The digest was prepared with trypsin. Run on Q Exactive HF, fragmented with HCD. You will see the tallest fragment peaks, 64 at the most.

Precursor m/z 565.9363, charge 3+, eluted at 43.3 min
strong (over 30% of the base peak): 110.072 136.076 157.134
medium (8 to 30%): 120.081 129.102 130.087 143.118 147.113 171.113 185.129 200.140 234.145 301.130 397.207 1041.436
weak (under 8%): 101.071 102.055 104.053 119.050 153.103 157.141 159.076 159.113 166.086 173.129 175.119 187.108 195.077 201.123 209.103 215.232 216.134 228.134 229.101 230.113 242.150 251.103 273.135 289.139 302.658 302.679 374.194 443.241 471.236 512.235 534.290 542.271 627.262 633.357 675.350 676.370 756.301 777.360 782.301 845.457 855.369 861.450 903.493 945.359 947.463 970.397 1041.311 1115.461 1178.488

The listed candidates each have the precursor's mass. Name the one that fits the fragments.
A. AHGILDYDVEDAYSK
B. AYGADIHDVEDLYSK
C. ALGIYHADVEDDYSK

Answer C: ALGIYHADVEDDYSK.

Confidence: 0.99
Peak annotations: y(1) at 147.113; y(2) at 234.145; y(3) at 397.207; y(4) at 512.235; y(5) at 627.262; y(6) at 756.301; y(7) at 855.369; y(8) at 970.397; y(9) at 1041.436; y(10) at 1178.488; b(2) at 185.129; b(3) at 242.150; y(1)-H2O at 129.102; y(1)-NH3 at 130.087; y(2)-H2O at 216.134; a(2) at 157.134; internal-LG-CO at 143.118; internal-LG at 171.113; internal-HA at 209.103; internal-YS at 251.103; internal-YH-CO at 273.135; internal-YH at 301.130; internal-GIYH at 471.236; immonium E at 102.055; immonium H at 110.072; immonium Y at 136.076